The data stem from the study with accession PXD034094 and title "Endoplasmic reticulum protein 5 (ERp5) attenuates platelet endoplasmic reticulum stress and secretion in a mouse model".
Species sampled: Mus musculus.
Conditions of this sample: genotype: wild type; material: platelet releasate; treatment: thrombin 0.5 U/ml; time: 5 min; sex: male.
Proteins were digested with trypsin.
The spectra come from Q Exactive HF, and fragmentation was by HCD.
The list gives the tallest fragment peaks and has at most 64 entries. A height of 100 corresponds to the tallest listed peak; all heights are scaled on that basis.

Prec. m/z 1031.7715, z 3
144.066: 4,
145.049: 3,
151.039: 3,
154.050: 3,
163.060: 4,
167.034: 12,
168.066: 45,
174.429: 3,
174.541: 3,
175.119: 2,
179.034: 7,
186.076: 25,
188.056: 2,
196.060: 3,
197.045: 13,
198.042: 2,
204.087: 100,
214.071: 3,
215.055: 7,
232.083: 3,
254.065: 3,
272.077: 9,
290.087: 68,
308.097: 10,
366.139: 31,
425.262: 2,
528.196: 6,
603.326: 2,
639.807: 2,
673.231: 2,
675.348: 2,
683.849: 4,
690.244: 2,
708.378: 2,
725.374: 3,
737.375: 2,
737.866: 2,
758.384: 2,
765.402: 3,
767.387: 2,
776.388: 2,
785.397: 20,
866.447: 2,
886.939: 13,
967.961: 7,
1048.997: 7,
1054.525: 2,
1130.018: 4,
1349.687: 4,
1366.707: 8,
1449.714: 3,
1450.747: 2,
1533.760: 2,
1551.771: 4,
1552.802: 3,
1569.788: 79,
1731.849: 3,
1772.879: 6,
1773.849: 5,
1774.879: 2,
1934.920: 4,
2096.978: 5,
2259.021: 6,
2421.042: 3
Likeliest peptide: VVN[+1726.5926]STTGPGEHLR 0.90
Modified residues: an N-glycan of composition HexNAc3Hex5NeuGc1 on N3; Protein match: Thrombospondin-1 (Thbs1, P35441); Protein's organism: Mus musculus; Observed mass: 3092.293 Da
Assigned peaks:
| m/z | ion |
|---|---|
| 175.119 | y1 |
| 425.262 | y3 |
| 708.378 | y6 |
| 765.402 | y7 |
| 866.447 | y8 |
| 1054.525 | y10 |
| 144.066 | HexNAc fragment |
| 168.066 | HexNAc-2H2O |
| 186.076 | HexNAc-H2O |
| 204.087 | HexNAc |
| 290.087 | NeuGc-H2O |
| 308.097 | NeuGc |
| 366.139 | HexHexNAc |
| 528.196 | Hex2HexNAc |
| 785.397 | Y1^2 |
| 886.939 | Y2^2 |
| 967.961 | Y3^2 |
| 1048.997 | Y4^2 |
| 1130.018 | Y5^2 |
| 1366.707 | Y0 |
| 1569.788 | Y1 |
| 1772.879 | Y2 |
| 1934.920 | Y3 |
| 2096.978 | Y4 |
| 2259.021 | Y5 |